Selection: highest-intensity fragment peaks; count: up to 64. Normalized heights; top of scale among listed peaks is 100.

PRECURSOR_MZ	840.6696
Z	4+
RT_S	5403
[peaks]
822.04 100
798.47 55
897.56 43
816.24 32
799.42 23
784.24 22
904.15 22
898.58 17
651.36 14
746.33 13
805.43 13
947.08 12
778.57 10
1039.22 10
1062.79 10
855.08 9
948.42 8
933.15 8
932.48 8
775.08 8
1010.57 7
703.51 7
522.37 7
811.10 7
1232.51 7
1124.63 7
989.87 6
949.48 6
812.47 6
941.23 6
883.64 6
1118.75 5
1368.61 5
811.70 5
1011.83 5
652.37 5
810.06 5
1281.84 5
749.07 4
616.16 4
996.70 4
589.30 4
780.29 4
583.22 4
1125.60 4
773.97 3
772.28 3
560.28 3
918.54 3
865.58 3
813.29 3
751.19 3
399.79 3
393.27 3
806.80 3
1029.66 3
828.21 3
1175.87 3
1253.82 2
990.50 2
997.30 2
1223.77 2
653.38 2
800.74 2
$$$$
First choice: LMHPQPEDPAK(+304.21)ESVQDENLVFEEFAR
Probability: 99%
Other candidates: n/a
Mods: a TMTpro tag on K11
Precursor error: +0.8 ppm
Share of listed intensity explained: 70%
Backbone bonds with an ion: 11 of 25
Protein: S-arrestin (Sag, P20443)
Taxon: Mus musculus
Observed mass: 3358.649 Da
Order not shown by the fragments: L1-D8, P9-Q15, F24-A25
Fragment ions: 393.27: y3; 522.37: y4; 651.36: y5; 798.47: y6; 399.79: y6²⁺; 897.56: y7; 1010.57: y8; 1124.63: y9; 1253.82: y10; 1368.61: y11; 948.42: b8; 996.70: b15²⁺; 1118.75: b17²⁺; 746.33: b17³⁺; 784.24: b18³⁺; 822.04: b19³⁺; 1281.84: b20²⁺; 855.08: b20³⁺; 904.15: b21³⁺; 947.08: b22³⁺; 1062.79: b25³⁺; 805.43: a7; 1039.22: b24³⁺ or y24³⁺; 652.37: y5 13C; 799.42: y6 13C; 898.58: y7 13C; 949.48: b8 13C; 1125.60: y9 13C

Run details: Source species: Mus musculus. The enzyme used for digestion was trypsin. Instrument and fragmentation method: Orbitrap Eclipse, CID. Fragment masses are of low resolution, good to about 0.5 m/z.